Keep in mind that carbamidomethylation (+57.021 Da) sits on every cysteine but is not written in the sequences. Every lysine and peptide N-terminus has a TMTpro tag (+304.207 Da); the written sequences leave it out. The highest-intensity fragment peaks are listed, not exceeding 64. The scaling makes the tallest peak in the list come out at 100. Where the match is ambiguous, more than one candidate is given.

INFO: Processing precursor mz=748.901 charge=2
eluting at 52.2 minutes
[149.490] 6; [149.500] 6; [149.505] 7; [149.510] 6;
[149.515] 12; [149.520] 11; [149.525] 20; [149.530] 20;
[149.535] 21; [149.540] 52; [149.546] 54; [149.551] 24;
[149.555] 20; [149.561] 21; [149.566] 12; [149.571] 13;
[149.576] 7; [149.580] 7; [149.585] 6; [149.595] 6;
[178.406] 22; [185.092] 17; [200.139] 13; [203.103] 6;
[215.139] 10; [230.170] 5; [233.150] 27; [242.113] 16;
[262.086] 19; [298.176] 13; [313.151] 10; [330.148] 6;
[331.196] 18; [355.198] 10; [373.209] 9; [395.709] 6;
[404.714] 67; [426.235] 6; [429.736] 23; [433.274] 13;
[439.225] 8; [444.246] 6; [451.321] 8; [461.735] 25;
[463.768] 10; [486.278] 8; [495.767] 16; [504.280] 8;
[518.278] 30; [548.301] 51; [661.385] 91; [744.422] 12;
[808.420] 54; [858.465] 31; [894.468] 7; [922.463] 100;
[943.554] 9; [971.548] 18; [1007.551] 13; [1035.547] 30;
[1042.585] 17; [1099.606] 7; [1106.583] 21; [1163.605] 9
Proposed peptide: QDLM(ox)NIAGTTL
How sure: almost certain
Molecular formula: C57[13C]7H110N14[15N]2O22S | Bond coverage: 9 of 10 | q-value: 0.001 | Protein's organism: Homo sapiens | Precursor neutral mass: 1495.787 Da
Annotation:
| m/z | ion |
|---|---|
| 233.150 | y2+ |
| 433.274 | b1+ |
| 548.301 | b2+ |
| 661.385 | b3+ |
| 808.420 | b4+ |
| 922.463 | b5+ |
| 1035.547 | b6+ |
| 1106.583 | b7+ |
| 1163.605 | b8+ |
| 215.139 | y2-H2O+ |
| 373.209 | y4-H2O+ |
| 444.246 | y5-H2O+ |
| 744.422 | b4-CH4SO+ |
| 858.465 | b5-CH4SO+ |
| 971.548 | b6-CH4SO+ |
| 1042.585 | b7-CH4SO+ |
| 1099.606 | b8-CH4SO+ |
| 894.468 | a5+ |
| 1007.551 | a6+ |

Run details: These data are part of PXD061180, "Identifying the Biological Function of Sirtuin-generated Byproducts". The sample is from Homo sapiens. The sample: strain: HCT116; material: cell lysate; extract: soluble fraction after 48-58 °C heat gradient; multiplexed treatments: water control, O-acetyl-ADP-ribose, ADP-ribose, nicotinamide, NAD, AMP (1 mM each). Digestion of the proteins employed trypsin. Data were collected with HCD fragmentation on Orbitrap Fusion Lumos.